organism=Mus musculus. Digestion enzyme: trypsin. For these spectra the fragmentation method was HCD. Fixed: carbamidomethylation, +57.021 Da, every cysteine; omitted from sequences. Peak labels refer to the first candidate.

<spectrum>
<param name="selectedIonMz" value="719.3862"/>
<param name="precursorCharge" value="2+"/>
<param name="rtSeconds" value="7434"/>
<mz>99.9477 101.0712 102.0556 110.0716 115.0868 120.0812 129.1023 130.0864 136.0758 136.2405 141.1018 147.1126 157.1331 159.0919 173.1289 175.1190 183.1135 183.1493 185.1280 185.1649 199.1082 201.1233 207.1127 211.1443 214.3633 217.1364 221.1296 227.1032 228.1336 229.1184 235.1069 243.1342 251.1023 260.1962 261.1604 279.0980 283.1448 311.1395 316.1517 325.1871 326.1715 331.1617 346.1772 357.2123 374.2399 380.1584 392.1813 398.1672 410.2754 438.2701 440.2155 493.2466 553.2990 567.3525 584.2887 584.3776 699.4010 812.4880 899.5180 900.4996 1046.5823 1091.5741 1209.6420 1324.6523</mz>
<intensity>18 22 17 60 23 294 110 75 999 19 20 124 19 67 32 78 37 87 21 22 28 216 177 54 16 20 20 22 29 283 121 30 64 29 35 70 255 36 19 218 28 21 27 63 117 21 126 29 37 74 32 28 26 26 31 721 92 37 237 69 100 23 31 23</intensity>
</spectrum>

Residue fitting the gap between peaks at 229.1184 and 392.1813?
Here the gap is 163.0629, a match for tyrosine (Y) with its residue mass of 163.0633.

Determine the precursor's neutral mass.
Computed: 1436.758 Da. Method: (m/z − 1.00728) × 2.

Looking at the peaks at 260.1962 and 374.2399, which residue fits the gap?
Measured gap 114.0437 versus residue mass 114.0429: a match to asparagine (N).

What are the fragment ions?
147.1126 -> y1; 260.1962 -> y2; 374.2399 -> y3; 584.3776 -> y5; 699.4010 -> y6; 812.4880 -> y7; 899.5180 -> y8; 1046.5823 -> y9; 1209.6420 -> y10; 229.1184 -> b2; 392.1813 -> b3; 129.1023 -> y1-H2O; 130.0864 -> y1-NH3; 357.2123 -> y3-NH3; 567.3525 -> y5-NH3; 201.1233 -> a2; 183.1493 -> PL-CO internal; 207.1127 -> FS-CO internal; 211.1443 -> PL internal; 228.1336 -> LN internal; 235.1069 -> FS internal; 251.1023 -> DY-CO internal; 279.0980 -> DY internal; 283.1448 -> YF-CO internal; 311.1395 -> YF internal; 316.1517 -> SLD internal; 325.1871 -> PLN internal; 326.1715 -> LDP internal; 380.1584 -> YFS-H2O internal; 398.1672 -> YFS internal; 438.2701 -> PLNI internal; 440.2155 -> DPLN internal; 120.0812 -> imm. F; 136.0758 -> imm. Y

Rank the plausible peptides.
1) IDYFSLDPLNIK (0.99)

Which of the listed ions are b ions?
b2 and b3.

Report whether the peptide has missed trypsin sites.
No, none.

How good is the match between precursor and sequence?
theoretical_mz=719.3848; error=+1.9 ppm.

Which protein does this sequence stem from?
EH domain-binding protein 1-like protein 1 (Ehbp1l1, Q99MS7), residues 1258 to 1269.